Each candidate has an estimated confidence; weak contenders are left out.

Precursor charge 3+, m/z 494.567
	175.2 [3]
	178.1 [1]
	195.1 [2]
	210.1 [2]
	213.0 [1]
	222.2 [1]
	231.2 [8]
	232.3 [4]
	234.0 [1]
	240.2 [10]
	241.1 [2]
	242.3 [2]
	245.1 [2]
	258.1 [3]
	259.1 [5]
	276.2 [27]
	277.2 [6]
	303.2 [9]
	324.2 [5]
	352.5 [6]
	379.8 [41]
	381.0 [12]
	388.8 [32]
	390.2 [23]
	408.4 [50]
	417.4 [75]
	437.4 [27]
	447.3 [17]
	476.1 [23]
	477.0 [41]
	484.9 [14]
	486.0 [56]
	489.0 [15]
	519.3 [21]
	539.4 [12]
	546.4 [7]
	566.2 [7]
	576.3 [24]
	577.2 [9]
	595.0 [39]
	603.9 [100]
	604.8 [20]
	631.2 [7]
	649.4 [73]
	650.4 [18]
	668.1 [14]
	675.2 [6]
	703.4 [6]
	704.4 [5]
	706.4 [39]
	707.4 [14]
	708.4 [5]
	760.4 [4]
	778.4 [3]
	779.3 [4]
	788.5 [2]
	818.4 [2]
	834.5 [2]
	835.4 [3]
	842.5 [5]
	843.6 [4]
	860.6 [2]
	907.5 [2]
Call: FKEEDEKE[+57.0215]SQR - 40% / FKEEDEK[+57.0215]ESQR - 10% / FKEED[+57.0215]EKESQR - 10% / FKEEDE[+57.0215]KESQR - 5%
Precursor neutral mass: 1480.679 Da
Peak labels (top candidate): 175.2 is y1; 258.1 is b2-H2O; 259.1 is b2-NH3; 276.2 is b2; 303.2 is y2; 390.2 is y3; 417.4 is y6 2+; 489.0 is p-H2O 3+; 539.4 is y8 2+; 576.3 is y4; 577.2 is y4 isotope; 603.9 is y9 2+; 631.2 is b5-H2O; 649.4 is b5; 650.4 is b5 isotope; 668.1 is y10 2+; 760.4 is b6-H2O; 778.4 is b6

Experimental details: Material from Saccharomyces cerevisiae was analysed. Recorded for this sample: material: Snf2-GFP affinity purification; extract: GFP nanobody pull-down, in-gel trypsin digest. Cleavage enzyme: trypsin. Run on Orbitrap Fusion. Fragment m/z values are accurate only to about 0.5.